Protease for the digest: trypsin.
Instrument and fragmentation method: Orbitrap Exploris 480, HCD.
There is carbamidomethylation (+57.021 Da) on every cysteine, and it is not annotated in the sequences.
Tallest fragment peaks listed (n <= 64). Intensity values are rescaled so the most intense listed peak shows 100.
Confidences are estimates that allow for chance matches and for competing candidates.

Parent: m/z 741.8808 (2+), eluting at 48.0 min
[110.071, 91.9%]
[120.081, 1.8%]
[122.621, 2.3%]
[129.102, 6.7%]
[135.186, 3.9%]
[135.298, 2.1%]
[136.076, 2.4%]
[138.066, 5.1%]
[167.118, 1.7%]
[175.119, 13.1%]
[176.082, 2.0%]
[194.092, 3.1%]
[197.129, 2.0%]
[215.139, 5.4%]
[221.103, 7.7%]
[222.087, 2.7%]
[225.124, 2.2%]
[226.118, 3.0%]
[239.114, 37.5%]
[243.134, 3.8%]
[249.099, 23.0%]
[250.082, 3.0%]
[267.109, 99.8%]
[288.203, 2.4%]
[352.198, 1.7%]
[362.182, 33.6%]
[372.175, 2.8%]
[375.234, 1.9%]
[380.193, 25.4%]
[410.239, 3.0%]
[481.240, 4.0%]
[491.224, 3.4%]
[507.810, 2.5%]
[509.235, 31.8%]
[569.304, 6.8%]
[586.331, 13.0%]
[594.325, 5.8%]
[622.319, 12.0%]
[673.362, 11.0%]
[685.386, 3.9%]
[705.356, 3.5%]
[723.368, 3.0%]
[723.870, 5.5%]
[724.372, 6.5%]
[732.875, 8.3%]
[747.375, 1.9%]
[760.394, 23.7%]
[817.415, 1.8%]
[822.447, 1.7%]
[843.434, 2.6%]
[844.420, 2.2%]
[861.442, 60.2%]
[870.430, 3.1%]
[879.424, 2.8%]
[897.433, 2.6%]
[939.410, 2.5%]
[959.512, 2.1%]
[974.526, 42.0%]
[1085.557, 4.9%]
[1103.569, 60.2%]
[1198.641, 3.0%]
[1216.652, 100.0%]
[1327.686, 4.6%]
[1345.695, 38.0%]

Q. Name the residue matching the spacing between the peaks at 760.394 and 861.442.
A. Observed difference: 101.048. Matching residue: threonine (T). Residue mass: 101.048.

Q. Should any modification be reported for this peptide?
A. No, none.

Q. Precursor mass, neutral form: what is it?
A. 1481.747 Da. Working: subtract the proton mass 1.00728 from the m/z, then multiply by 2.

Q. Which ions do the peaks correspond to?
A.
* 175.119 = y1 +R
* 288.203 = y2 +L
* 375.234 = y3 +S
* 586.331 = y5 +PN
* 673.362 = y6 +S
* 760.394 = y7 +S
* 861.442 = y8 +T
* 974.526 = y9 +I
* 1103.569 = y10 +E
* 1216.652 = y11 +I
* 1345.695 = y12 +E
* 267.109 = b2 +HE
* 380.193 = b3 +I
* 509.235 = b4 +E
* 622.319 = b5 +I
* 723.368 = b6 +T
* 897.433 = b8 +SS
* 569.304 = y5-NH3
* 843.434 = y8-H2O
* 844.420 = y8-NH3
* 1085.557 = y10-H2O
* 1198.641 = y11-H2O
* 1327.686 = y12-H2O
* 249.099 = b2-H2O
* 491.224 = b4-H2O
* 705.356 = b6-H2O
* 879.424 = b8-H2O
* 239.114 = a2
* 352.198 = a3
* 481.240 = a4
* 594.325 = a5
* 732.875 = prec-H2O²⁺
* 197.129 = int IT-H2O
* 215.139 = int IT
* 225.124 = int EI-H2O
* 243.134 = int EI
* 372.175 = int EIE
* 110.071 = Imm-H

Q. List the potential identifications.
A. HEIEITSSPNSLR
ID confidence: 0.99

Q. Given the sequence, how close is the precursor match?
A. Computed m/z 741.8810, giving -0.3 ppm error.

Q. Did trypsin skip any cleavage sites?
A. Count: 0.

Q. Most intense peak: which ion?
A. The peak at m/z 1216.652 is the ion y11, which here means the last 11 residues (IEITSSPNSLR), charge 1+.